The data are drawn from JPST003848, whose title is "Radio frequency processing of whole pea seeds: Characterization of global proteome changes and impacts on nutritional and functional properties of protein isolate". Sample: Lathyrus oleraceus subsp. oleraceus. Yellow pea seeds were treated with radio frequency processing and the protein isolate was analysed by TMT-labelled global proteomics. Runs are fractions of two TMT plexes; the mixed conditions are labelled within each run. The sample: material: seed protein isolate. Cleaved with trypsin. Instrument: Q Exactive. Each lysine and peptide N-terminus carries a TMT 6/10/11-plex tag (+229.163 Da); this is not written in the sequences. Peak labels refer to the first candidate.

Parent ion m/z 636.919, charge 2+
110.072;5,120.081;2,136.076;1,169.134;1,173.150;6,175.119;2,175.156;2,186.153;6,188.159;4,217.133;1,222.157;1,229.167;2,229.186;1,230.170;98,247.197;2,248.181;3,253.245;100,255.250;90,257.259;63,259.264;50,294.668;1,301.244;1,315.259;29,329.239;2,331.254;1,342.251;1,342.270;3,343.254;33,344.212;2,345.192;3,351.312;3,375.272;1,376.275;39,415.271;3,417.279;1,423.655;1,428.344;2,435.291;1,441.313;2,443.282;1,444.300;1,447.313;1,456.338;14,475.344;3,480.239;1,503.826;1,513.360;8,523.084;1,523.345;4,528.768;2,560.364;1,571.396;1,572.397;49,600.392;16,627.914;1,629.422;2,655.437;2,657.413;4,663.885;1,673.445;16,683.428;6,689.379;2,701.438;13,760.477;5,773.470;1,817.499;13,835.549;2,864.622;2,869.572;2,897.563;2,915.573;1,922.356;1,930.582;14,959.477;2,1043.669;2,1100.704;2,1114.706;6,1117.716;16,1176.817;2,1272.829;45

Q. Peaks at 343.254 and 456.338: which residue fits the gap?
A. gap=113.084; residue=leucine or isoleucine (L/I); residue mass=113.084

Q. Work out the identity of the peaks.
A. y1 = 376.28 | y2 = 475.34 | y3 = 572.40 | y4 = 673.45 | y5 = 760.48 | y6 = 817.50 | y7 = 930.58 | b1 = 343.25 | b2 = 456.34 | b3 = 513.36 | b4 = 600.39 | b5 = 701.44 | b7 = 897.56 | y4-H2O = 655.44 | b5-H2O = 683.43 | a1 = 315.26 | a2 = 428.34 | parent-H2O++ = 627.91 | parent = 1272.83 | cleaved tag = 230.17

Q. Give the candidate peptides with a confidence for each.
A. ILGSTPVK - firm